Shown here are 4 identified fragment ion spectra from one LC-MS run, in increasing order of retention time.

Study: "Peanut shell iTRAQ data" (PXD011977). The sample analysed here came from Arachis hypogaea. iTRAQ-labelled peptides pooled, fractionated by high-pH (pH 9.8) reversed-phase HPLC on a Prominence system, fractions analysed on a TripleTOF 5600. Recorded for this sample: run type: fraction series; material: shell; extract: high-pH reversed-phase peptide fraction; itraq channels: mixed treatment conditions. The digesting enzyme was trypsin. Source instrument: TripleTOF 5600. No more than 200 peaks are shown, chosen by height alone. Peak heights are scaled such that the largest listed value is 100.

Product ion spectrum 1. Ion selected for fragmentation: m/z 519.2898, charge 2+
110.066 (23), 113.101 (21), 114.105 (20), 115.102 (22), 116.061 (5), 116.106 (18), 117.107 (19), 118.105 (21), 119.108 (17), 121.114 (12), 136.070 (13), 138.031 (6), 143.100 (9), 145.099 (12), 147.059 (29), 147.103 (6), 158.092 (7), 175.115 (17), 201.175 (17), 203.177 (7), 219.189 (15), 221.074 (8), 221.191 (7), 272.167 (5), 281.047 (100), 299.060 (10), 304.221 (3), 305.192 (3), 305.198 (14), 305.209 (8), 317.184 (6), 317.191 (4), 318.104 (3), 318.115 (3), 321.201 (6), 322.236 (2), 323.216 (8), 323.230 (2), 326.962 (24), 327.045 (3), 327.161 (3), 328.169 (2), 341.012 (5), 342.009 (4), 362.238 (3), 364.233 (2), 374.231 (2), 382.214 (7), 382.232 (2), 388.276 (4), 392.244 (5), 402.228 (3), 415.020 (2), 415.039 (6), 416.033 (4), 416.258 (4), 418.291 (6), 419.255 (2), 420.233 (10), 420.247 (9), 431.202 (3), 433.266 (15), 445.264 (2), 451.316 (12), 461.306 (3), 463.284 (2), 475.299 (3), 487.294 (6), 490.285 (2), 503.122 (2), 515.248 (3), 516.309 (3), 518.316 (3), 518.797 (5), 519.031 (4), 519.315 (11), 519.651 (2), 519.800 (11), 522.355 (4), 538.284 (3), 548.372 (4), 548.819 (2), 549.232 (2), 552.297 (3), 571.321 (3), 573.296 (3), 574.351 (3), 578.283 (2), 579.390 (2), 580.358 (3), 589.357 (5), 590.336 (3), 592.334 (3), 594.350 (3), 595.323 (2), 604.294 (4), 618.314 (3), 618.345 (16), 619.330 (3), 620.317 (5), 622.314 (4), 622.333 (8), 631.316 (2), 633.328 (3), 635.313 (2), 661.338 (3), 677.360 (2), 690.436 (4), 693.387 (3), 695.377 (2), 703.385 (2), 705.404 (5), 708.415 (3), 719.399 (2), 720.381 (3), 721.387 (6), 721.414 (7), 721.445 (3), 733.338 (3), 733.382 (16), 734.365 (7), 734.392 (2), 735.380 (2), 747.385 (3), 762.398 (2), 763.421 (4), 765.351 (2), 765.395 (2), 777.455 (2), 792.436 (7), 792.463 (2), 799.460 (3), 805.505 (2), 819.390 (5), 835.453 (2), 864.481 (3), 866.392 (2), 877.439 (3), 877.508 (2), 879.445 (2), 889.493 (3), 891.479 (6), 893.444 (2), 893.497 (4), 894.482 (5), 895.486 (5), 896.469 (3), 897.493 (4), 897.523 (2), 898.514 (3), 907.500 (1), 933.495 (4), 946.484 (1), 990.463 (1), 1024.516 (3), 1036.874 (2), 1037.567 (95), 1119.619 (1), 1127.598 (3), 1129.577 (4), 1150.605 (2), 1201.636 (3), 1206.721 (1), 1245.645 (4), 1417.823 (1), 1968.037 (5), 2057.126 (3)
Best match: [iTRAQ8plex]-DMAVAAR
Certainty: 90%
Backbone bonds with an ion: 5 of 6
Peak assignments:
| m/z | ion |
|---|---|
| 114.11 | reporter |
| 115.10 | reporter |
| 116.11 | reporter |
| 117.11 | reporter |
| 118.11 | reporter |
| 119.11 | reporter |
| 121.11 | reporter |
| 158.09 | y1-NH3 |
| 305.21 | intact tag |
| 317.19 | y3 |
| 392.24 | a1 |
| 416.26 | y4 |
| 420.23 | b1 |
| 487.29 | y5 |
| 604.29 | b3-H2O |
| 618.35 | y6 |
| 622.31 | b3 |
| 693.39 | a4 |
| 703.39 | b4-H2O |
| 721.39 | b4 |
| 792.44 | b5 |
| 1037.57 | precursor |

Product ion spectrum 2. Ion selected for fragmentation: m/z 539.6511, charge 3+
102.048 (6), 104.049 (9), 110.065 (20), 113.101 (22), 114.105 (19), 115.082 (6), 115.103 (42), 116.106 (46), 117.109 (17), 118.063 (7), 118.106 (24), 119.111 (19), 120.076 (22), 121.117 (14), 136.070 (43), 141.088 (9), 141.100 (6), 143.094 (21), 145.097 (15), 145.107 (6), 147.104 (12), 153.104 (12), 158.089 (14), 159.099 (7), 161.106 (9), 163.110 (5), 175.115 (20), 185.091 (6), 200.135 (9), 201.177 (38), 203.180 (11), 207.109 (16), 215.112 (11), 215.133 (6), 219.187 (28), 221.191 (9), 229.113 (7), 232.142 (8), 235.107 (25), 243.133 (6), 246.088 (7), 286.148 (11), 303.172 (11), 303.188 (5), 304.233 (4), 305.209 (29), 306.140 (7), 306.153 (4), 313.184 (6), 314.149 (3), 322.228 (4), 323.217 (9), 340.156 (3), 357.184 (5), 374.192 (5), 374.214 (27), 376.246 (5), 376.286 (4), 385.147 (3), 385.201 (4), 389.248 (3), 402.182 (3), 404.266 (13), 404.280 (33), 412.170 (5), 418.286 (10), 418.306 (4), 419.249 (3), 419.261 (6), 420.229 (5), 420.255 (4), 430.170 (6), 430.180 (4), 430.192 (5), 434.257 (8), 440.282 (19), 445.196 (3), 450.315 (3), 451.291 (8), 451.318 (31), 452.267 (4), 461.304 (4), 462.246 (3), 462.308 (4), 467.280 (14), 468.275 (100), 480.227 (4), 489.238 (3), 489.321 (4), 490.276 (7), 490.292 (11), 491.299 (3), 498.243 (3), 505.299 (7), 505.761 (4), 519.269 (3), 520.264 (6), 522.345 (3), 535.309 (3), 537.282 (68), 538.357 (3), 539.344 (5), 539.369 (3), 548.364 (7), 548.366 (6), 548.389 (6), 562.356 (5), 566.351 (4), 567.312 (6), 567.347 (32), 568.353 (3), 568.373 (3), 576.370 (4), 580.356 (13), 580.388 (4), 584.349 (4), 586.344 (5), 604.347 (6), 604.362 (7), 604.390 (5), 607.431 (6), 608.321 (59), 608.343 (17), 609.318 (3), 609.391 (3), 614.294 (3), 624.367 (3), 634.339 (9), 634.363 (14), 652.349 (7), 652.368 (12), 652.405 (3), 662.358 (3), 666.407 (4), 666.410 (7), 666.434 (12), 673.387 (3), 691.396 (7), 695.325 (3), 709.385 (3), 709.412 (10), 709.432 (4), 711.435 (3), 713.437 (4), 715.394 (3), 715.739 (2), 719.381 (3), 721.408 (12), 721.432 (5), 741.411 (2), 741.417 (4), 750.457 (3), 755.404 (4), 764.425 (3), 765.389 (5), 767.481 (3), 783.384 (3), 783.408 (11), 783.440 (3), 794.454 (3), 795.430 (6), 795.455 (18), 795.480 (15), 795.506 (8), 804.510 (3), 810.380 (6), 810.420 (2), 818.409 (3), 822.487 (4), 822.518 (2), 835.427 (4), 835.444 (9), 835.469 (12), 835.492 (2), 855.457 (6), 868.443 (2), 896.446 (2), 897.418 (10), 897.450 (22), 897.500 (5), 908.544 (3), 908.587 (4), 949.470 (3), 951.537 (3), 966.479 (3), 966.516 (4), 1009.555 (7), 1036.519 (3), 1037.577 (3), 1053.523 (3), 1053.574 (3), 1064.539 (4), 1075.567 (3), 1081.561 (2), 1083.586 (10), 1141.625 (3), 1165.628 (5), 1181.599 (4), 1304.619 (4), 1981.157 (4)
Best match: [iTRAQ8plex]-VYVELEEK[iTRAQ8plex]
Certainty: 90%
Backbone bonds with an ion: 7 of 7
Species: Arachis hypogaea
Peak assignments:
| m/z | ion |
|---|---|
| 113.10 | reporter |
| 114.11 | reporter |
| 115.10 | reporter |
| 116.11 | reporter |
| 117.11 | reporter |
| 118.11 | reporter |
| 119.11 | reporter |
| 121.12 | reporter |
| 305.21 | intact tag |
| 376.29 | a1 |
| 404.28 | b1 |
| 451.32 | y1 |
| 562.36 | y2-H2O |
| 567.35 | b2 |
| 568.35 | b2 isotope |
| 580.36 | y2 |
| 666.41 | b3 |
| 691.40 | y3-H2O |
| 709.41 | y3 |
| 795.46 | b4 |
| 822.49 | y4 |
| 908.54 | b5 |
| 951.54 | y5 |
| 1037.58 | b6 |

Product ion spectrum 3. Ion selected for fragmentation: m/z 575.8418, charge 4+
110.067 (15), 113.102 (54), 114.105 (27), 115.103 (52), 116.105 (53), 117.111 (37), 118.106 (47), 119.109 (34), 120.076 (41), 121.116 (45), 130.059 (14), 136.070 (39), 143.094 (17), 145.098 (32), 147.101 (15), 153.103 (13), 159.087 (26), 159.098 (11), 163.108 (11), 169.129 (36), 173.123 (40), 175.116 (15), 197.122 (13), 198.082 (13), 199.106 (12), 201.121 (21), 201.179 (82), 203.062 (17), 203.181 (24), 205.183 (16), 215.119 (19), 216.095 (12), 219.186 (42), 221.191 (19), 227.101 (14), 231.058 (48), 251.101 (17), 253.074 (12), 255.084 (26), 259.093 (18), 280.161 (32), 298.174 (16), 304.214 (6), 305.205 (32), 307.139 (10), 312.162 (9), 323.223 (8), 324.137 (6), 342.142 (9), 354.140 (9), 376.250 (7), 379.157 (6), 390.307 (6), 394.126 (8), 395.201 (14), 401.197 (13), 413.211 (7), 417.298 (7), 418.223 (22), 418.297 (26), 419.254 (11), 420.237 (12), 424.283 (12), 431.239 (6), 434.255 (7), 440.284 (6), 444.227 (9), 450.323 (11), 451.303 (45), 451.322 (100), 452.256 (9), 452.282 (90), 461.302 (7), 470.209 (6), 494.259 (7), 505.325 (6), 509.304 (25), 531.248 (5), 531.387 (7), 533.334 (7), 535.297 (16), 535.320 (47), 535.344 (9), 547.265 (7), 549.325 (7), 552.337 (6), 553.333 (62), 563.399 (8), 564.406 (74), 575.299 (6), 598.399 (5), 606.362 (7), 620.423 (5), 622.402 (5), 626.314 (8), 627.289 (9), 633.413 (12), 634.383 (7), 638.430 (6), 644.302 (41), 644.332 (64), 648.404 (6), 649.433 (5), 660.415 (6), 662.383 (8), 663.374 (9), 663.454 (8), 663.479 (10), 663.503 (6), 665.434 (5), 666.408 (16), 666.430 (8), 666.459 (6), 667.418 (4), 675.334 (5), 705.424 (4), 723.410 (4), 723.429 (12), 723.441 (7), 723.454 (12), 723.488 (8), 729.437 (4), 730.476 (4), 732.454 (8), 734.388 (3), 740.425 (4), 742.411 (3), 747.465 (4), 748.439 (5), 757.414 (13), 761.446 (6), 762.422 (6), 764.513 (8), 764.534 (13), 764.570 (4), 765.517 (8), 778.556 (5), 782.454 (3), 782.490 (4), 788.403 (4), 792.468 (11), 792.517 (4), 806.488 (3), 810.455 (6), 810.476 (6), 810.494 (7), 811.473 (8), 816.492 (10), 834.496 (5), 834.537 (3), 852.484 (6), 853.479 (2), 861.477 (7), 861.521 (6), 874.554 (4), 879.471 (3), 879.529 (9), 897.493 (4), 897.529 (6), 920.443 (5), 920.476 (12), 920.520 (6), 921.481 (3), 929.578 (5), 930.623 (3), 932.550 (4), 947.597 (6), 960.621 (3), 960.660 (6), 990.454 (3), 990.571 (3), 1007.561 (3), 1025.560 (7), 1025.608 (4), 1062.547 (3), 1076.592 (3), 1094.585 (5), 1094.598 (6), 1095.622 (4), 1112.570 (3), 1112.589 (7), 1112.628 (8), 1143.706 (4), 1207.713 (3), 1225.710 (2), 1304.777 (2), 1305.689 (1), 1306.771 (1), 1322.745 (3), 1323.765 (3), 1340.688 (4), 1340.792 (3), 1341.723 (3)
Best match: [iTRAQ8plex]-FTIGSSQSIDPVTVLK[iTRAQ8plex]
Certainty: 99%
Backbone bonds with an ion: 13 of 15
Species: Arachis hypogaea
Peak assignments:
| m/z | ion |
|---|---|
| 113.10 | reporter |
| 114.11 | reporter |
| 115.10 | reporter |
| 116.11 | reporter |
| 117.11 | reporter |
| 118.11 | reporter |
| 119.11 | reporter |
| 121.12 | reporter |
| 424.28 | a1 |
| 451.32 | y1 |
| 452.28 | b1 |
| 535.32 | b2-H2O |
| 553.33 | b2 |
| 564.41 | y2 |
| 638.43 | a3 |
| 648.40 | b3-H2O |
| 663.48 | y3 |
| 666.41 | b3 |
| 705.42 | b4-H2O |
| 723.43 | b4 |
| 764.51 | y4 |
| 792.47 | b5-H2O |
| 810.48 | b5 |
| 897.49 | b6 |
| 960.66 | y6 |
| 1007.56 | b7-H2O |
| 1025.56 | b7 |
| 1094.59 | b8-H2O |
| 1112.59 | b8 |
| 1340.69 | b10 |

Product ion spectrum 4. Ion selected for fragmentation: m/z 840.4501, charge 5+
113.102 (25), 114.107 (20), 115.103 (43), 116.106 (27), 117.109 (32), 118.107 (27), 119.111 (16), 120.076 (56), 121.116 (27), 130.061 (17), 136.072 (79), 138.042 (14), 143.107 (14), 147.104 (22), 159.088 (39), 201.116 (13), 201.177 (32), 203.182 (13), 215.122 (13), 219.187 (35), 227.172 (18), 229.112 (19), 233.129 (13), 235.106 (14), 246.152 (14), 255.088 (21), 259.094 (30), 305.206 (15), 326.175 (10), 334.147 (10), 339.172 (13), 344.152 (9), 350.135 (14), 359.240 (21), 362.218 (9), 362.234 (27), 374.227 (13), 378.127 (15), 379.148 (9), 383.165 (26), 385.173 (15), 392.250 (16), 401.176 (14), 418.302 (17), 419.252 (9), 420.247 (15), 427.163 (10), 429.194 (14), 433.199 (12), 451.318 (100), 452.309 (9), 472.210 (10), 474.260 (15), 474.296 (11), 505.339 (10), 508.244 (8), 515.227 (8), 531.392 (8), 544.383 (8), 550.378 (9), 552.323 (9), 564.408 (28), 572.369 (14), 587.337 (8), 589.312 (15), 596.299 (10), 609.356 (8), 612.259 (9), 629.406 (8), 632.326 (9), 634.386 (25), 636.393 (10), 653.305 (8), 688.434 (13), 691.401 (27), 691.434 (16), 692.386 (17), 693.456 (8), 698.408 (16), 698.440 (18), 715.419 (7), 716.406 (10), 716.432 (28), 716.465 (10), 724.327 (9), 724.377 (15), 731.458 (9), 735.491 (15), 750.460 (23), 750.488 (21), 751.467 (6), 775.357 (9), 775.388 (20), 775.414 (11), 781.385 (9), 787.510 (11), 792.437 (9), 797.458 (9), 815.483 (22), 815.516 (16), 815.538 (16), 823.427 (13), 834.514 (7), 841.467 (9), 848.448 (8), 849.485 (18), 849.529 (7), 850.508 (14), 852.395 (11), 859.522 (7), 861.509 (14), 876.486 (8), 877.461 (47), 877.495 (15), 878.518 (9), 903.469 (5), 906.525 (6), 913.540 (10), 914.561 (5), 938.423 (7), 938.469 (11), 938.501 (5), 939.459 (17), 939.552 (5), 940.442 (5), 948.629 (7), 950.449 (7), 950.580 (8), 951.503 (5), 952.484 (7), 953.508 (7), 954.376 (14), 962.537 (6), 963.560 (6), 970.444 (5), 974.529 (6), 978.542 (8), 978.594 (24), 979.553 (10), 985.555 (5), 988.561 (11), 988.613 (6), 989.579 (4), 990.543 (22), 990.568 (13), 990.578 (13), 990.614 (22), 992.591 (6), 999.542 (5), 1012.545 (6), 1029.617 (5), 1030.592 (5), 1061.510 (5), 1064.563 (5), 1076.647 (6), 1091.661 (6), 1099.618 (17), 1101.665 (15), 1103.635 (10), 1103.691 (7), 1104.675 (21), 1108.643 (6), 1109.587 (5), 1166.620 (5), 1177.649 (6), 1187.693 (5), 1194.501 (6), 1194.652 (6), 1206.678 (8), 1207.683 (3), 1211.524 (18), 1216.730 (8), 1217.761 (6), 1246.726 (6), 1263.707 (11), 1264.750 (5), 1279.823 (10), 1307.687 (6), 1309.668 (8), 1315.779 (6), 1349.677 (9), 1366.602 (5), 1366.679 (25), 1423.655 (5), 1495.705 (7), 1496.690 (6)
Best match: [iTRAQ8plex]-SIEGWIILVTGVHEEAQEDDLQNAFGEYGEIK[iTRAQ8plex]
Certainty: 90%
Backbone bonds with an ion: 14 of 31
Species: Arachis hypogaea
Peak assignments:
| m/z | ion |
|---|---|
| 113.10 | reporter |
| 114.11 | reporter |
| 115.10 | reporter |
| 116.11 | reporter |
| 117.11 | reporter |
| 118.11 | reporter |
| 119.11 | reporter |
| 121.12 | reporter |
| 392.25 | b1 |
| 451.32 | y1 |
| 505.34 | b2 |
| 564.41 | y2 |
| 634.39 | b3 |
| 691.40 | b4 |
| 693.46 | y3 |
| 750.46 | y4 |
| 751.47 | y4 isotope |
| 849.49 | a5 |
| 877.50 | b5 |
| 913.54 | y5 |
| 990.57 | b6 |
| 1099.62 | y7 |
| 1103.64 | b7 |
| 1216.73 | b8 |
Looks chimeric with: [iTRAQ8plex]-GPLGSVYLDGIDFDIEGGSNLYWDDLAR (4+, m/z 841.18): b5 716.43, b9 1206.68, b10 1263.71, y13 1495.71